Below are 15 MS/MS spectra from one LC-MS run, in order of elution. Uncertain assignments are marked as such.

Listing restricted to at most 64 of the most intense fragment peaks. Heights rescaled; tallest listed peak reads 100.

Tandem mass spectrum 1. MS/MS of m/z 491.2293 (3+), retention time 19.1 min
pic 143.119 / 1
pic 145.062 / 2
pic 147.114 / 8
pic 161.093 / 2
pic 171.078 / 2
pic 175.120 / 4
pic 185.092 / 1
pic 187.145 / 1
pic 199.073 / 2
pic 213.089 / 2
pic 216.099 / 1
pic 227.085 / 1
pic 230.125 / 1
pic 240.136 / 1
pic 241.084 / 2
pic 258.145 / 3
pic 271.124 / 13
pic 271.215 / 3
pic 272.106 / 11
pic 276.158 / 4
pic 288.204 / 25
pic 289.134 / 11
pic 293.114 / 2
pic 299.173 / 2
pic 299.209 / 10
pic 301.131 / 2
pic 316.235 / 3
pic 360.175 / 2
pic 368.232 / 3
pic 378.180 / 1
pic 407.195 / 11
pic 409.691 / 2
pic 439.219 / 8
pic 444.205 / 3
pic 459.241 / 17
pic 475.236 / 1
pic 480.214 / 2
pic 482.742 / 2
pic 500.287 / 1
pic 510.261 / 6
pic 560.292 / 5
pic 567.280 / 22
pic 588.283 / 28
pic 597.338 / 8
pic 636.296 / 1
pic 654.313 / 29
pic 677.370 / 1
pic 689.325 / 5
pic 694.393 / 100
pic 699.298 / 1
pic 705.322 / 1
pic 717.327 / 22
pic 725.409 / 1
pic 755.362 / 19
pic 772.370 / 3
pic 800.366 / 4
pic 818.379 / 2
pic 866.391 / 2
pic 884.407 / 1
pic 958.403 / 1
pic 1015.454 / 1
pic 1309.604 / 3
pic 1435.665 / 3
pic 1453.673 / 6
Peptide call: K[+14.0157]GVC[+57.0215]EETSGAYEK (prob. 0.90)
Chemical formula: C61H98N16O24S; Precursor mass error: +0.0 ppm; Taxon: Homo sapiens
Peak labels:
  145.062 internal SG
  147.114 y1
  216.099 internal SGA
  230.125 b4^2
  258.145 y2-18
  271.215 a3
  276.158 y2
  293.114 internal YE
  299.209 b3
  378.180 y7^2
  409.691 b7^2
  439.219 y3
  444.205 b8-18^2
  459.241 b4
  510.261 y4
  560.292 a5
  567.280 y5
  588.283 b5
  636.296 y6-18
  654.313 y6
  717.327 b6
  755.362 y7
  800.366 b7-18
  818.379 b7
  866.391 y8-18
  884.407 y8
  1015.454 b10-18

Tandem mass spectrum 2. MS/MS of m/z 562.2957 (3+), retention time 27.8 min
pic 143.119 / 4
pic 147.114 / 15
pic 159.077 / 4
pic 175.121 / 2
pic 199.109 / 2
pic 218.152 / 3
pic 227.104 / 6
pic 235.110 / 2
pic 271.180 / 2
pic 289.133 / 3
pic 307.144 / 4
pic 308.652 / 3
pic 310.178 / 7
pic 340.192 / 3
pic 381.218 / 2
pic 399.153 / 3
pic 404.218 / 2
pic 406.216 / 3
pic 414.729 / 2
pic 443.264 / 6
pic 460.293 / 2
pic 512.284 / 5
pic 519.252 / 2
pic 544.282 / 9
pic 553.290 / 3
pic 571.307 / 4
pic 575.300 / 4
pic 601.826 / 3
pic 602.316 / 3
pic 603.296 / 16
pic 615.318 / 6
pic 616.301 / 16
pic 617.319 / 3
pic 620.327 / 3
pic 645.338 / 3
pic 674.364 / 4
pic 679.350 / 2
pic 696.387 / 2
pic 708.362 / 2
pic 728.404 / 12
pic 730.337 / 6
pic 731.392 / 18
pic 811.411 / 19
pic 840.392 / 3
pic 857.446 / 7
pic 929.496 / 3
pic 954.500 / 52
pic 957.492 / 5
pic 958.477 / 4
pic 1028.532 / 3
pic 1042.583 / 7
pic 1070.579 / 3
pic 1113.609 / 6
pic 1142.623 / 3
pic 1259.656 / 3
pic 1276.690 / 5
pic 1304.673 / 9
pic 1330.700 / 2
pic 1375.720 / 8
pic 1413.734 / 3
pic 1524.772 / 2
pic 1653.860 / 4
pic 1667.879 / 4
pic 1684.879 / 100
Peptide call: K[+14.0157]QTAC[+57.0215]KPEIAYAYK (prob. 0.90)
Chemical formula: C76H121N19O22S; Precursor mass error: -0.1 ppm; Taxon: Homo sapiens
Peak labels:
  147.114 y1
  199.109 internal PE-28
  227.104 internal PE
  235.110 internal AY
  271.180 b2
  289.133 internal C[+57.0215]K
  310.178 y2
  340.192 internal PEI
  381.218 y3
  406.216 b7-17^2
  414.729 b7^2
  443.264 b4
  544.282 y4
  571.307 b10^2
  575.300 a5
  603.296 b5
  615.318 y5
  679.350 b12-18^2
  728.404 y6
  731.392 b6
  811.411 b7-17
  857.446 y7
  929.496 a8
  954.500 y8
  957.492 b8
  1042.583 a9
  1070.579 b9
  1304.673 b11
  1375.720 b12
  1524.772 y13-18
  1684.879 p

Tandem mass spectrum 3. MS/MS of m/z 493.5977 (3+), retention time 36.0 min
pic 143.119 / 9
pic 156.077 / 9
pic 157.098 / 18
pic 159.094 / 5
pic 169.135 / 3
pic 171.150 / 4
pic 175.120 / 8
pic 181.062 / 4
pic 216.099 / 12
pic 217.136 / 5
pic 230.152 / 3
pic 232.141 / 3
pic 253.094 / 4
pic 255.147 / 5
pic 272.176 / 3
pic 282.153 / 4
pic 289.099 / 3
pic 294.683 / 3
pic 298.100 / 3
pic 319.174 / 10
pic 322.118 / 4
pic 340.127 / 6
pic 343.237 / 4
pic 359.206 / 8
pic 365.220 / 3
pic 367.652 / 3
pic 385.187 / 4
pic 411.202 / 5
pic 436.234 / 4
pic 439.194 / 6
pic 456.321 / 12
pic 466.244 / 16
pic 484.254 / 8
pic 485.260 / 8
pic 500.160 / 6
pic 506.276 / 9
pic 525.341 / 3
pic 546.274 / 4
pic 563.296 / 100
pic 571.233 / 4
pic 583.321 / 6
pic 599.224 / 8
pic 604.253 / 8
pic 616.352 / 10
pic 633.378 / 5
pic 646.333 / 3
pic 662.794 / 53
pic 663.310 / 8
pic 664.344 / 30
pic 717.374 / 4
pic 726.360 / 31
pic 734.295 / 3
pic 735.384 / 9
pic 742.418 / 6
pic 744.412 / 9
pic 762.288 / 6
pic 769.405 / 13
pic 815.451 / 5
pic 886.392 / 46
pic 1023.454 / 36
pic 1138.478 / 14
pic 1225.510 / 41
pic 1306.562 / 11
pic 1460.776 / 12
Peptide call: SK[+14.0157]LIC[+57.0215]QATGFSPR (prob. 0.90)
Chemical formula: C64H107N19O19S; Precursor mass error: +0.1 ppm
Peak labels:
  175.120 y1
  230.152 b2
  255.147 y2-17
  272.176 y2
  282.153 y5^2
  343.237 b3
  359.206 y3
  456.321 b4
  506.276 y4
  546.274 y5-17
  563.296 y5
  616.352 b5
  646.333 y6-18
  664.344 y6
  717.374 y7-18
  735.384 y7
  744.412 b6
  815.451 b7

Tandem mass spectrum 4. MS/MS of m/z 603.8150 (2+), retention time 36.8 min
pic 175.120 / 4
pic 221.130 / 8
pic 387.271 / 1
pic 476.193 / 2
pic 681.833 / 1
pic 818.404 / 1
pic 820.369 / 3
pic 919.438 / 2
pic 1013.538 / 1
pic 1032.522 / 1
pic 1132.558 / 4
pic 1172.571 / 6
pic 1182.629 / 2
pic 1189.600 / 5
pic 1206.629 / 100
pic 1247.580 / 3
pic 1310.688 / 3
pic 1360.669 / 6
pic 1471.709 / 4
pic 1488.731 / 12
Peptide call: [+57.0215]-RDSFQEVLR (prob. 0.20); or RDSFQE[+57.0215]VLR (prob. 0.05)
The doubt is over which residue is modified.
Peak labels for the leading candidate:
  175.120 y1
  387.271 y3
  820.369 b6
  919.438 b7
  1032.522 b8
  1206.629 p

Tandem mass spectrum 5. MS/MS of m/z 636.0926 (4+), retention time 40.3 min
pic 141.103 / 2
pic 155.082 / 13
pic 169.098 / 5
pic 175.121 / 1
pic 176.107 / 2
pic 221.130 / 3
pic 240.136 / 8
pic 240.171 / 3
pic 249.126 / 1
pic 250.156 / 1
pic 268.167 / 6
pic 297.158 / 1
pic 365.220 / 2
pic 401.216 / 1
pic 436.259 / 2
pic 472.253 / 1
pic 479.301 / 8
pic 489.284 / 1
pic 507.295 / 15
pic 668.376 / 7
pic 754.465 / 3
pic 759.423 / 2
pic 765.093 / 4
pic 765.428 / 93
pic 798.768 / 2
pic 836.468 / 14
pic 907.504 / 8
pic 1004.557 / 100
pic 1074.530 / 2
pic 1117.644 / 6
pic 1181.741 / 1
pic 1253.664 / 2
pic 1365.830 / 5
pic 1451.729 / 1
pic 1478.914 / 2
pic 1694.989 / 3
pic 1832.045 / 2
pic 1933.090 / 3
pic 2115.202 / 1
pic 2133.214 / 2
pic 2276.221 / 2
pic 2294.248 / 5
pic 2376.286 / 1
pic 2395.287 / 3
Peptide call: FTC[+57.0215]TVTHTDLPSPLK[+14.0157]QTISRPK (prob. 0.15); or FTC[+57.0215]TVTHTDLPSPLKQTISRPK[+14.0157] (prob. 0.10)
The doubt is over which residue is modified.
Peak labels for the leading candidate:
  221.130 a2
  249.126 b2
  765.093 y20^3
  798.768 y21^3
  1181.741 y10
  1365.830 y12
  1478.914 y13
  1694.989 y15
  1832.045 y16
  1933.090 y17
  2115.202 y19-18
  2133.214 y19
  2276.221 y20-17
  2376.286 y21-18

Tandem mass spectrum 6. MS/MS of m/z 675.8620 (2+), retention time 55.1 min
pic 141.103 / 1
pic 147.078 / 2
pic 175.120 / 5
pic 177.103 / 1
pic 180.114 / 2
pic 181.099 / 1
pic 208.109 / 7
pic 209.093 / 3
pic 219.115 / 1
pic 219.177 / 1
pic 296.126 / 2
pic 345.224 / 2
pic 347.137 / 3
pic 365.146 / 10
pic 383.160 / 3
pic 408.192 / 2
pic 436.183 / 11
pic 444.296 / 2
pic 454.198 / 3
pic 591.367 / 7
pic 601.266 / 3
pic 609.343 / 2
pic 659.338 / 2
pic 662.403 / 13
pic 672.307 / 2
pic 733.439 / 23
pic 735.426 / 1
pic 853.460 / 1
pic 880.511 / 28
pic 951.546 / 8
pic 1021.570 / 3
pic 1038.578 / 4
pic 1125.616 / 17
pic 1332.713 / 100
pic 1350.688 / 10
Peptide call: QPSSAFAAFVK[+42.0106]R (prob. 0.90)
Chemical formula: C62H95N17O17; Precursor mass error: +0.2 ppm; Taxon: Homo sapiens
Peak labels:
  175.120 y1
  208.109 b2-18
  209.093 b2-17
  219.115 internal AF
  296.126 b3-17
  345.224 y2
  383.160 b4-17
  444.296 y3
  454.198 b5-17
  591.367 y4
  601.266 b6-17
  662.403 y5
  672.307 b7-17
  733.439 y6
  880.511 y7
  951.546 y8
  1038.578 y9
  1125.616 y10

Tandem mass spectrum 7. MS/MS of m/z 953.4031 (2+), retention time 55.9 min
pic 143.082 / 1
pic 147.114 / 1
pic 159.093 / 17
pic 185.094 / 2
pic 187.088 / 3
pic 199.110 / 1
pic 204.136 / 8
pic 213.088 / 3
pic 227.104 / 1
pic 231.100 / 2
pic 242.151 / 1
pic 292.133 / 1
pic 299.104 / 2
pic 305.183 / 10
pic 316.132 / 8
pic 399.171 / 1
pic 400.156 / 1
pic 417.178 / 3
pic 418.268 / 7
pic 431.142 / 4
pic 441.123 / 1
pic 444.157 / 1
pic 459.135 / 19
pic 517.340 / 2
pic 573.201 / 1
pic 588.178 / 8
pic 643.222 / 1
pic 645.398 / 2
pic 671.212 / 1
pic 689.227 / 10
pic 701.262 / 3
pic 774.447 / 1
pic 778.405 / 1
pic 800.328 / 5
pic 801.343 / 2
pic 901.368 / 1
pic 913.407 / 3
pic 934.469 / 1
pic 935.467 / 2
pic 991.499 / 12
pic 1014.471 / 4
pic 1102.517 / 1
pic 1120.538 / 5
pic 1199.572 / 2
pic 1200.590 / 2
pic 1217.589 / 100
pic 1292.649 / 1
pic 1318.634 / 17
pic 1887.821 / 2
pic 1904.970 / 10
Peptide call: C[+39.9949]EWETPEGC[+57.0215]EQVLTGK (prob. 0.70)
Peak labels:
  147.114 y1
  159.093 imm W
  199.110 internal TP
  204.136 y2
  213.088 internal ET-18
  227.104 internal PE
  231.100 internal ET
  305.183 y3
  316.132 internal EW
  399.171 internal WET-18
  417.178 internal WET
  418.268 y4
  431.142 a3
  441.123 b3-18
  444.157 internal PEGC[+57.0215]
  459.135 b3
  517.340 y5
  573.201 internal PEGC[+57.0215]E
  588.178 b4
  645.398 y6
  671.212 b5-18
  689.227 b5
  701.262 internal PEGC[+57.0215]EQ
  774.447 y7
  934.469 y8
  935.467 y8 isotope
  991.499 y9
  1102.517 y10-18
  1120.538 y10
  1199.572 y11-18
  1217.589 y11
  1318.634 y12

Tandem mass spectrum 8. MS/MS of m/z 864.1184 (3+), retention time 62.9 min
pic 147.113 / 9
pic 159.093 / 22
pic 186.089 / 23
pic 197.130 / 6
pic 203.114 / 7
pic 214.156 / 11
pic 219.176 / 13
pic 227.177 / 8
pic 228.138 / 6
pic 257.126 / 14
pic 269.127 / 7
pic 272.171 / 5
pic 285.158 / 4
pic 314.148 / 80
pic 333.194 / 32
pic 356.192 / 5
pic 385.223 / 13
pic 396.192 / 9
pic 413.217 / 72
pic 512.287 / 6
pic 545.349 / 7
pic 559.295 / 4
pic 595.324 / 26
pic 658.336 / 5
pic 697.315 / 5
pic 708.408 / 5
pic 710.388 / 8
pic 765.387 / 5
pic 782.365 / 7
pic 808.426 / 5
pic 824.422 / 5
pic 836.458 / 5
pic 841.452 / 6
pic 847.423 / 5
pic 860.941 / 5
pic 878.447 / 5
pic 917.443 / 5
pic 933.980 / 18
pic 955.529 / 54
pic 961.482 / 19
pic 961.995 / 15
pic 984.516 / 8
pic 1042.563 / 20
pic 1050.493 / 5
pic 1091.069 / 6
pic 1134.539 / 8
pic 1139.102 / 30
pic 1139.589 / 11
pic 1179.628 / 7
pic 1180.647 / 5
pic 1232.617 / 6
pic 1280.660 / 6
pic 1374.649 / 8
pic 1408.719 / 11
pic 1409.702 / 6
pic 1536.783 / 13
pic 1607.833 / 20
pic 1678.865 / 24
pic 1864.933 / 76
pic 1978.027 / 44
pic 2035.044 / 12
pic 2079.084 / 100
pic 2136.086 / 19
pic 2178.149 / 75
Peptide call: [+57.0215]-AGQVVTIWAAGAGATHSPPTDLVWK (prob. 0.65)
Peak labels:
  147.113 y1
  159.093 imm W
  186.089 b2
  228.138 internal QV
  257.126 internal AGAG
  285.158 internal GQV
  314.148 b3
  333.194 y2
  385.223 a4
  396.192 b4-17
  413.217 b4
  512.287 b5
  545.349 y4
  595.324 b6-18
  708.408 b7-18
  841.452 y7-17
  955.529 y8
  1042.563 y9
  1139.102 y22^2
  1179.628 y10
  1280.660 y11
  1408.719 y13
  1536.783 y15
  1607.833 y16
  1678.865 y17
  1864.933 y18
  1978.027 y19
  2079.084 y20
  2178.149 y21

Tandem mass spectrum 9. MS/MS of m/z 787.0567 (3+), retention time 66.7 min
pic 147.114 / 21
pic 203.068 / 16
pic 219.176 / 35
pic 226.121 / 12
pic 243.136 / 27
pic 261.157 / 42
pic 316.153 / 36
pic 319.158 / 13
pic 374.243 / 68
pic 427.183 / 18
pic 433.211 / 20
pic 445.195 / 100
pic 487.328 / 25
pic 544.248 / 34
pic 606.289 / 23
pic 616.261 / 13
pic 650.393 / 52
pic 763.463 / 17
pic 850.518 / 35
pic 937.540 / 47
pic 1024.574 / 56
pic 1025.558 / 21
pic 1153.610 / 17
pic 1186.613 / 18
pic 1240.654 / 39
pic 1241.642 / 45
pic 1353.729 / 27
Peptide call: SDIEIEN[+0.9840]GFISESSSIYILNK (prob. 0.90)
Chemical formula: C104H163N23O39; Precursor mass error: +0.2 ppm
Peak labels:
  147.114 y1
  203.068 b2
  243.136 internal IE
  261.157 y2
  316.153 b3
  374.243 y3
  427.183 b4-18
  433.211 internal N[+0.9840]GFI
  445.195 b4
  487.328 y4
  650.393 y5
  850.518 y7
  937.540 y8
  1024.574 y9
  1153.610 y10
  1240.654 y11
  1353.729 y12

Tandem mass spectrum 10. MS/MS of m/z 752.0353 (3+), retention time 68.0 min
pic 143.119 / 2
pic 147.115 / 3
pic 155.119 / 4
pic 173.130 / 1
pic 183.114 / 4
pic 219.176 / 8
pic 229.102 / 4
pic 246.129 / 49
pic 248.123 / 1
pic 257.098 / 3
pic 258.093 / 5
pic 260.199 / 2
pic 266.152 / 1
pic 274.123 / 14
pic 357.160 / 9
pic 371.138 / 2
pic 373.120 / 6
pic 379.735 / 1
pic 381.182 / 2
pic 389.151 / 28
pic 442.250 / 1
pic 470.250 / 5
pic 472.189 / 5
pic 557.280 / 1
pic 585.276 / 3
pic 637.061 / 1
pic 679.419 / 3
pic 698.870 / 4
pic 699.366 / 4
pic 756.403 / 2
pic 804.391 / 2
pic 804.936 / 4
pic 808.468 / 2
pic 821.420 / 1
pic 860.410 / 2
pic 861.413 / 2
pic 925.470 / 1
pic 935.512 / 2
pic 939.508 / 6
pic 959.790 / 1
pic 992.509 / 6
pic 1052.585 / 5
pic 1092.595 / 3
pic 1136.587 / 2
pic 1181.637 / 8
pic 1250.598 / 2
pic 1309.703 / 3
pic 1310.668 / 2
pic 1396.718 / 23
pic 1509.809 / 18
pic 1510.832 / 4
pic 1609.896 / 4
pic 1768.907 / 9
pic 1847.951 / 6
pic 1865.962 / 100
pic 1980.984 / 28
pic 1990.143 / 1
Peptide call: C[+57.0215]LDPC[+57.0215]VISQEIMEK[+14.0157]YNIK (prob. 0.85)
Chemical formula: C97H160N24O31S3; Precursor mass error: -0.1 ppm; Taxon: Homo sapiens
Peak labels:
  147.115 y1
  246.129 a2
  258.093 internal PC[+57.0215]
  260.199 y2
  274.123 b2
  357.160 internal PC[+57.0215]V
  371.138 b3-18
  373.120 internal DPC[+57.0215]
  389.151 b3
  470.250 y7^2
  472.189 internal DPC[+57.0215]V
  557.280 internal PC[+57.0215]VIS
  679.419 y5
  698.870 y11^2
  699.366 y11^2 isotope
  804.936 y13^2
  808.468 y6
  939.508 y7
  1052.585 y8
  1181.637 y9
  1309.703 y10
  1396.718 y11
  1509.809 y12
  1768.907 y14
  1847.951 y15-18
  1865.962 y15
  1980.984 y16

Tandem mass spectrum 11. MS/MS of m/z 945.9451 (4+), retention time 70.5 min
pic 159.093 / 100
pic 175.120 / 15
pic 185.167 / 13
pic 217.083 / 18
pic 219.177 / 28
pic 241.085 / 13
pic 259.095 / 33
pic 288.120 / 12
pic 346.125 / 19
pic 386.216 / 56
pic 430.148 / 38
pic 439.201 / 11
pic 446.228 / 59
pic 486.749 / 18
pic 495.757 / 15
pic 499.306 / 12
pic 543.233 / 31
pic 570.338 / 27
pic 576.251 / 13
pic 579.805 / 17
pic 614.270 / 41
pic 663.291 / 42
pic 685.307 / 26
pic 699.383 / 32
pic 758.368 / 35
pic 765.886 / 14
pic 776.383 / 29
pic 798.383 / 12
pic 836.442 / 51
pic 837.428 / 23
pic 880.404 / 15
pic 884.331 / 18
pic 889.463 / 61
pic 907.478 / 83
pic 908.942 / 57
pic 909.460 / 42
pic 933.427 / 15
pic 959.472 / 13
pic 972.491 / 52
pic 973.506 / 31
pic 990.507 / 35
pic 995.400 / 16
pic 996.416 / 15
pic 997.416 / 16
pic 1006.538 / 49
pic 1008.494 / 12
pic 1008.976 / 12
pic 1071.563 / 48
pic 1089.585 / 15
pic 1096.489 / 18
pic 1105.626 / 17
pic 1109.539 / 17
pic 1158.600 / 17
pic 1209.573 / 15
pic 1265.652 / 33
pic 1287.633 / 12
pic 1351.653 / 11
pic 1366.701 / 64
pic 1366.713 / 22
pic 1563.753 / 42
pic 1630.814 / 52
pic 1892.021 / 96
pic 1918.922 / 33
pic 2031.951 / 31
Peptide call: [+57.0215]-YFAHSILTVSEEEWNTGETYTC[+57.0215]VVAHEALPNR (prob. 0.55); or YFAH[+57.0215]SILTVSEEEWNTGETYTC[+57.0215]VVAHEALPNR (prob. 0.10)
The doubt is over which residue is modified.
Peak labels for the leading candidate:
  159.093 imm W
  175.120 y1
  217.083 internal SE
  241.085 internal EE-18
  259.095 internal EE
  288.120 internal TGE
  346.125 internal SEE
  386.216 y3
  439.201 b3
  486.749 b8-18^2
  495.757 b8^2
  499.306 y4
  570.338 y5
  576.251 b4
  579.805 b10-18^2
  663.291 b5
  699.383 y6
  758.368 b6-18
  776.383 b6
  836.442 y7
  889.463 b7
  907.478 y8
  908.942 y16^2
  959.472 y17^2
  972.491 b8-18
  990.507 b8
  1006.538 y9
  1071.563 b9-18
  1089.585 b9
  1105.626 y10
  1109.539 y19^2
  1158.600 b10-18
  1265.652 y11
  1287.633 b11-18
  1366.701 y12
  1563.753 b13
  1630.814 y14
  2031.951 y18

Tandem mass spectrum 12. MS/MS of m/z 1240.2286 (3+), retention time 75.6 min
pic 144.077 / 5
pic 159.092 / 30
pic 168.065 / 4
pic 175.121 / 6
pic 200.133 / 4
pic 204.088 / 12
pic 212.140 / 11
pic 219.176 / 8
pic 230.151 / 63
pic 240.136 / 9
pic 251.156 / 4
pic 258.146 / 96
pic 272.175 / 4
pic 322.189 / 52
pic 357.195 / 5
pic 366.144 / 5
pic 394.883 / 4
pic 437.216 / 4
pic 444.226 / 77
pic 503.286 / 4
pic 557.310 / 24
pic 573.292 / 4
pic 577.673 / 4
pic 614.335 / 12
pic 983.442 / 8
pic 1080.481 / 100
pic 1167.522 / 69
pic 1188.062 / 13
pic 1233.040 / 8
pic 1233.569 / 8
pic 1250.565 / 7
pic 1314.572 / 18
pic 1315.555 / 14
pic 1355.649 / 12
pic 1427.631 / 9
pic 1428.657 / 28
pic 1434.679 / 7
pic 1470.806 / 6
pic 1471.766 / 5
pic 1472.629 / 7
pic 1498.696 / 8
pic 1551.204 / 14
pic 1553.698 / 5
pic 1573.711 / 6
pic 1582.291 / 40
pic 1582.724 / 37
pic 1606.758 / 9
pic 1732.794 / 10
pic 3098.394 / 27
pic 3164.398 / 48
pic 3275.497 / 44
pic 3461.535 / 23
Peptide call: [+57.0215]-SLWIGYSFLMHTGAGDQGGGQALM[+15.9949]SPGSC[+57.0215]LEDFR (prob. 0.40)
Peak labels:
  159.092 imm W
  175.121 y1
  230.151 a2
  240.136 b2-18
  258.146 b2
  322.189 y2
  357.195 internal WIG
  437.216 y3
  444.226 b3
  557.310 b4
  614.335 b5
  983.442 y8
  1080.481 y9
  1167.522 y10
  1314.572 y11
  1427.631 y12
  1434.679 y13-64
  1498.696 y13
  3098.394 y30-64
  3275.497 y31
  3461.535 y32

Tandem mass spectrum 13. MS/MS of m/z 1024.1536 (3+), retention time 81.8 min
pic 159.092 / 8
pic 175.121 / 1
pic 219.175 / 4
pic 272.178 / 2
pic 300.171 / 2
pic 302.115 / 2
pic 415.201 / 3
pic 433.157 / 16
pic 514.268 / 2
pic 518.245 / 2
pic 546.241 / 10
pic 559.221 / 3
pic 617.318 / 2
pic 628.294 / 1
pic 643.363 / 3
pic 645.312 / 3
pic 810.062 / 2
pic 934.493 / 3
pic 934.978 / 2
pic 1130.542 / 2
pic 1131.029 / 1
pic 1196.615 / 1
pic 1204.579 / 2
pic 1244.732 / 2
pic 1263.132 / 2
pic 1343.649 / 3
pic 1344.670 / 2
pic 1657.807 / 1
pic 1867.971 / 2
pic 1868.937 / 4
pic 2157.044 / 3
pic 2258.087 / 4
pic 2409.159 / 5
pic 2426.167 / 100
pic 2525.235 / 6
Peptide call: MDWLVPATC[+57.0215]EPIQSVFFFSGDK[+14.0157]YYR (prob. 0.35)
Peak labels:
  159.092 imm W
  175.121 y1
  272.178 internal WL-28
  300.171 internal WL
  302.115 internal DW
  415.201 internal DWL
  433.157 b3
  514.268 internal DWLV
  518.245 a4
  546.241 b4
  559.221 internal PATC[+57.0215]E
  617.318 a5
  643.363 y4
  645.312 b5
  934.493 y15^2
  1204.579 y20-18^2
  1263.132 y21^2
  1343.649 y10
  1657.807 y13
  1867.971 y15
  2157.044 y17
  2258.087 y18
  2409.159 y20-17
  2426.167 y20
  2525.235 y21

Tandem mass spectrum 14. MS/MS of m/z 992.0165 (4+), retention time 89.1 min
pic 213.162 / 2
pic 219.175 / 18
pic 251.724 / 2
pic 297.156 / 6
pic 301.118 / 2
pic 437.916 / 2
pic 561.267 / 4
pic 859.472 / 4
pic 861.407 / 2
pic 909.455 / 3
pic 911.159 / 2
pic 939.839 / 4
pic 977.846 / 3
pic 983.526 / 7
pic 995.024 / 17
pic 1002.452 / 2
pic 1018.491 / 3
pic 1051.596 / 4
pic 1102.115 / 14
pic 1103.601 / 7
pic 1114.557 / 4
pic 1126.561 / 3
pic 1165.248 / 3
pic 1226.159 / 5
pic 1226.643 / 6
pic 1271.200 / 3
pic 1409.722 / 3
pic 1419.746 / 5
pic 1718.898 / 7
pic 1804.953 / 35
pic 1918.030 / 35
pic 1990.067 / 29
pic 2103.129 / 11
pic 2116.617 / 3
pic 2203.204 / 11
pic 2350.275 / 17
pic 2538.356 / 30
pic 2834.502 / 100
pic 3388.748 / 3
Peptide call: unknown

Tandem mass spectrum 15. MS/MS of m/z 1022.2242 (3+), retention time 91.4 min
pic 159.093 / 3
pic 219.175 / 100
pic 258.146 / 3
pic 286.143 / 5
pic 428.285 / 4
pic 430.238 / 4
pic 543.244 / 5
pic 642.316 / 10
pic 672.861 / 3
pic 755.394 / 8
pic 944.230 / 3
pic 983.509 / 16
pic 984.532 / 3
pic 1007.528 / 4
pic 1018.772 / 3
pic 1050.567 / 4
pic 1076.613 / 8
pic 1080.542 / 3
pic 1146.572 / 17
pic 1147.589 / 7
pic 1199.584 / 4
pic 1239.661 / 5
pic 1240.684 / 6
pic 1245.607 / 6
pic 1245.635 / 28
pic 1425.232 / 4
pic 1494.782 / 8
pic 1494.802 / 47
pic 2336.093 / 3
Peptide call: [+57.0215]-VEAEGVLLDYVVLLPSAYYEAALLQLR (prob. 0.35)
Peak labels:
  258.146 a2
  286.143 b2
  543.244 b5
  642.316 b6
  755.394 b7
  983.509 b9
  1076.613 y9
  1146.572 b10
  1239.661 y10
  1245.635 b11
  1494.802 y13

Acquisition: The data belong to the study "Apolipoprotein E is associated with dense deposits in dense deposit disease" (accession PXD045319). The sample derives from Homo sapiens. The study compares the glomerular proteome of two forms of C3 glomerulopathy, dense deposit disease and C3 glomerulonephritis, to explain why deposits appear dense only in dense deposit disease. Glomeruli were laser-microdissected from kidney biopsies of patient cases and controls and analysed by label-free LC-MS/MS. Sample conditions: material: laser-microdissected glomeruli (FFPE kidney biopsy); clinical group: dense deposit disease. The digesting enzyme was trypsin.